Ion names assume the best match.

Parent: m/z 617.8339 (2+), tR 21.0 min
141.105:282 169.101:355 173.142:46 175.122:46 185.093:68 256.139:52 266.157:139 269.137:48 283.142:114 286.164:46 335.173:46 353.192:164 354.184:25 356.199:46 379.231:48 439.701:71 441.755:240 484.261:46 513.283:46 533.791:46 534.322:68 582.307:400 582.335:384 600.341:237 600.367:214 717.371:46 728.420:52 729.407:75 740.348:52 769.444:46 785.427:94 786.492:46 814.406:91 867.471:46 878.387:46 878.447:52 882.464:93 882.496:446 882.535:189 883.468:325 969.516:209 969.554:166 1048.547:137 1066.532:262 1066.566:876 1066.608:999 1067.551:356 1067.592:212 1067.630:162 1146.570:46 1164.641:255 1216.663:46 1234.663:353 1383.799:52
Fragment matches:
  141.105 a2
  169.101 b2
  175.122 y1
  185.093 internal-PS
  266.157 b3
  283.142 internal-PGQ
  286.164 y2-NH3
  335.173 b4-H2O
  353.192 b4
  356.199 y6-NH3^2
  441.755 y8^2
  533.791 y10^2
  582.307 y11^2
  582.335 y5-H2O
  600.341 y5
  728.420 y6
  785.427 y7
  882.464 y8
  969.516 y9
  1048.547 y10-H2O
  1066.566 y10
  1067.551 y10 isotope
  1146.570 y11-NH3
  1234.663 parent
Match: APPSPGQPSLQR
Confidence: 0.99
Elemental formula: C53H87N17O17
Precursor mass error: +5.4 ppm
Intensity explained: 53%
Observed mass: 1233.653 Da

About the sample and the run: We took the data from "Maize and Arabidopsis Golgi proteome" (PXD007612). Organisms in this study: Arabidopsis thaliana and Zea mays. Digestion of the proteins employed trypsin. What were the spectra measured on? TripleTOF 5600.